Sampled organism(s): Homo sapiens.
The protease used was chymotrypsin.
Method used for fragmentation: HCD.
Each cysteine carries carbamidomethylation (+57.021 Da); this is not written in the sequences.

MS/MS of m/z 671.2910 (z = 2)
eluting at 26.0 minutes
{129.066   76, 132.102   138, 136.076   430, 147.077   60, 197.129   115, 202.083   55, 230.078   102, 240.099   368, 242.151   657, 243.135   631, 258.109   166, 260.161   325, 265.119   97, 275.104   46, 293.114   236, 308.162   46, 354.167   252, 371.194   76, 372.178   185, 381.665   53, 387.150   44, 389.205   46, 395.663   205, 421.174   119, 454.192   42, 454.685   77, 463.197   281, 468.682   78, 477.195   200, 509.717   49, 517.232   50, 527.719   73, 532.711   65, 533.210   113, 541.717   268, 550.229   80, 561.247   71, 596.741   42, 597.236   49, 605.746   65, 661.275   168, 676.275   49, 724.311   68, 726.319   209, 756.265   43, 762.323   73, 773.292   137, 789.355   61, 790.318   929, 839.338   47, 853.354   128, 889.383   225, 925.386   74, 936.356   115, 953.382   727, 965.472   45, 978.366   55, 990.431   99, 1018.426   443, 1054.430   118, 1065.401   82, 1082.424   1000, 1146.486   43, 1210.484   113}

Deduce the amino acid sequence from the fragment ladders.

The precursor at m/z 671.2910, charge 2+, has a neutral mass of 1340.567 Da.

y series, read from the C-terminus, starting from water plus a proton (19.018):
y1 132.102: +113.084 = L/I
y2 260.161: +128.059 = Q
y3 389.205: +129.044 = E
y? 965.472: +576.267 = an unassigned stretch
Spacing between the final y ion and MH+: 376.10 = an unassigned stretch

b series from the N-terminal end, starting value H+ (1.007):
b2 230.078: +229.071 = a gap, perhaps D + N
b4 533.210: +303.132 = a gap, perhaps M(+15.99) + R
b5 661.275: +128.065 = Q
b6 790.318: +129.043 = E
b7 953.382: +163.064 = Y
b8 1082.424: +129.042 = E
b9 1210.484: +128.060 = Q
How far from the last b ion to MH+ minus water? 113.08 = L/I

b 230.078 plus y 965.472 differs from the neutral mass plus two protons by 147.03 = M(+15.99)
b 533.210 plus y 965.472 differs from the neutral mass plus two protons by 156.10 = R

So far the sequence reads [229.071 Da]M[+15.9949]RQEYEQL, with masses in place of the unread parts. Read L as L or I.

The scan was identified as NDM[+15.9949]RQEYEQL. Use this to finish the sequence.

The gap of 229.071 is ND, calculated 229.070.
Total: 1340.567 Da calculated, 1340.567 Da from the precursor.

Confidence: secure
Fragment ions:
132.102	y1
260.161	y2
389.205	y3
965.472	y7
230.078	b2
533.210	b4
661.275	b5
790.318	b6
395.663	b6++
953.382	b7
477.195	b7++
1082.424	b8
541.717	b8++
1210.484	b9
605.746	b9++
242.151	y2-H2O
243.135	y2-NH3
371.194	y3-H2O
372.178	y3-NH3
726.319	b6-CH4SO
773.292	b6-NH3
387.150	b6-NH3++
889.383	b7-CH4SO
936.356	b7-NH3
468.682	b7-NH3++
1018.426	b8-CH4SO
1065.401	b8-NH3
532.711	b8-H2O++
1146.486	b9-CH4SO
596.741	b9-H2O++
597.236	b9-NH3++
202.083	a2
762.323	a6
925.386	a7
1054.430	a8
240.099	internal QE-H2O
258.109	internal QE
265.119	internal EY-CO
275.104	internal EY-H2O
293.114	internal EY
421.174	internal QEY
561.247	internal M[+15.9949]RQE
136.076	immonium Y